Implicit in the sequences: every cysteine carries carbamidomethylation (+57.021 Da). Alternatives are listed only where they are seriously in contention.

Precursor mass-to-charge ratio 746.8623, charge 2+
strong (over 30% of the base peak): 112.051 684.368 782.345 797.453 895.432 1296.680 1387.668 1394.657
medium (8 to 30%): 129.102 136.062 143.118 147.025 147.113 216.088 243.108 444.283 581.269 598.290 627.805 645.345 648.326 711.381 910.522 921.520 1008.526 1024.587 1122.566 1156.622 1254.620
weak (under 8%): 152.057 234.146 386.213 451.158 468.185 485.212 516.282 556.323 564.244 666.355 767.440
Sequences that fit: {"GANQNIIPAS(ph)TGAAK": "favoured", "GANQNIIPAST(ph)GAAK": "outside chance"}
From protein: Glyceraldehyde-3-phosphate dehydrogenase (A0A913WWP2) | Residues: 200-214
Peak identities (best match): {"129.102": "y1-H2O", "147.113": "y1", "243.108": "b3", "468.185": "b5-NH3", "485.212": "b5", "516.282": "y6-H3PO4", "581.269": "b6-NH3", "598.290": "b6", "684.368": "y8-H3PO4", "711.381": "b7", "782.345": "y8", "797.453": "y9-H3PO4", "895.432": "y9", "910.522": "y10-H3PO4", "1008.526": "y10", "1024.587": "y11-H3PO4", "1122.566": "y11"}

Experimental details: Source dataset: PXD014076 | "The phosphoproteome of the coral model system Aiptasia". Taxon: Exaiptasia diaphana. Experimental condition: material: whole anemones; extract: TiO2 phosphopeptide enrichment after high pH fractionation. Enzyme: trypsin. Peaks come from MaxQuant's processed lists, in which most multiply charged fragments are given as 1+.